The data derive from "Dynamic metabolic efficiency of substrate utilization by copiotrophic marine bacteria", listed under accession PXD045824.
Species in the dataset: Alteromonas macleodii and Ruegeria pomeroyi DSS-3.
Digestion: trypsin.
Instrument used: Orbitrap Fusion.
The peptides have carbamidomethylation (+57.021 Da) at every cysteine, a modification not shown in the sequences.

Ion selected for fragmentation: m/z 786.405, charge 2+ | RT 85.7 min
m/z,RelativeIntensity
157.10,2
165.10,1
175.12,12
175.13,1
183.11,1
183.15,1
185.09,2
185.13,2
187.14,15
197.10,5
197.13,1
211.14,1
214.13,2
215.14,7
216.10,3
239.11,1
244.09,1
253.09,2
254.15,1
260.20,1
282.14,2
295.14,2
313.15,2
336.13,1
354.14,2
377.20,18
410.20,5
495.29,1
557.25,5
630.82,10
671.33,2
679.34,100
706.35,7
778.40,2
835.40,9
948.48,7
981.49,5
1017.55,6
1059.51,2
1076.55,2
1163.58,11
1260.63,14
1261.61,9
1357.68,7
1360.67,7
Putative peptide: TLPPSQIETIDMAR, 0.99
PTMs: none
Molecular formula: C67H114N18O23S
Explained intensity: 80%
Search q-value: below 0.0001
Neutral mass: 1570.795 Da
Peaks accounted for:
| m/z | ion |
|---|---|
| 679.34 | y12++ |
| 377.20 | y3 |
| 187.14 | a2 |
| 1260.63 | y11 |
| 175.12 | y1 |
| 1163.58 | y10 |
| 630.82 | y11++ |
| 835.40 | y7 |
| 948.48 | y8 |
| 706.35 | y6 |
| 1357.68 | y12 |
| 215.14 | b2 |
| 410.20 | internal PPSQ |
| 216.10 | internal SQ |
| 282.14 | internal PPS |
| 313.15 | internal PSQ |
| 1076.55 | y9 |
| 1059.51 | y9-NH3 |
| 295.14 | internal PSQ-H2O |
| 157.10 | internal PS-CO |
| 185.09 | internal PS |
| 183.15 | internal LP-CO |
| 197.13 | b2-H2O |
| 211.14 | internal LP |